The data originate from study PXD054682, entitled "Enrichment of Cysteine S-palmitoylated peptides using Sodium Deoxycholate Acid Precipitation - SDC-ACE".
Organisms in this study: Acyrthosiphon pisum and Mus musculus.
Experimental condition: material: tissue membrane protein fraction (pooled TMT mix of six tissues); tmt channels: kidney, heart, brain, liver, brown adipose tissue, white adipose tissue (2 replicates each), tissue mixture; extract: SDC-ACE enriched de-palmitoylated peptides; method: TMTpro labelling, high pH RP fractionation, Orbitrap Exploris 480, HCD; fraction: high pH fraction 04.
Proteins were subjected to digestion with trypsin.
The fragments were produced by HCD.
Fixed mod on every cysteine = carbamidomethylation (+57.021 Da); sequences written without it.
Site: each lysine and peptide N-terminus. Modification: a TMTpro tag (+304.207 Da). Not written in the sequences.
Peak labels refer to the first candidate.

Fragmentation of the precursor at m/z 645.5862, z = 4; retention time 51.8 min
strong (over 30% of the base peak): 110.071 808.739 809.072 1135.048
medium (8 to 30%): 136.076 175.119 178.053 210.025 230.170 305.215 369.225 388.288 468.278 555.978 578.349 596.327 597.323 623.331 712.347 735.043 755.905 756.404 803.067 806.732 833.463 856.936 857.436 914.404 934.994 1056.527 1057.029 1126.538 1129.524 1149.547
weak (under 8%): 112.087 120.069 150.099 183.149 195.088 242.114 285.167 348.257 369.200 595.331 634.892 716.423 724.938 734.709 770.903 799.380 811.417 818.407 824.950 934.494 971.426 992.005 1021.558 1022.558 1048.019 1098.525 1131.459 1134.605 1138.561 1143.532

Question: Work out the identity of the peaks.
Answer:
y1 175.119
y3 369.225
y9(2+) 724.938
y11(2+) 833.463
y11(3+) 555.978
y13(2+) 934.494
y13(3+) 623.331
y14(2+) 992.005
y15(2+) 1056.527
b1 468.278
b2 597.323
b3 712.347
b4 799.380
b5 914.404
b6 971.426
b7 1131.459
y5-NH3 595.331
y7-NH3(2+) 578.349
y8-NH3(2+) 634.892
y9-NH3(2+) 716.423
y11-NH3(2+) 824.950
y15-NH3(2+) 1048.019
imm. R-NH3 112.087
imm. Y 136.076
cleaved tag 305.215
y13(2+) isotope 934.994
y15(2+) isotope 1057.029

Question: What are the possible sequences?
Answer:
#1 YEDSDGCYLQKSRPPR | very strong

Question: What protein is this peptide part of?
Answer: Cholecystokinin receptor type A (Cckar, O08786, Mus musculus), residues 270 to 285.

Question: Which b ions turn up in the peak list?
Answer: b1, b2, b3, b4, b5, b6 and b7.

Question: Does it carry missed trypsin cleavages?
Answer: 1, after K11.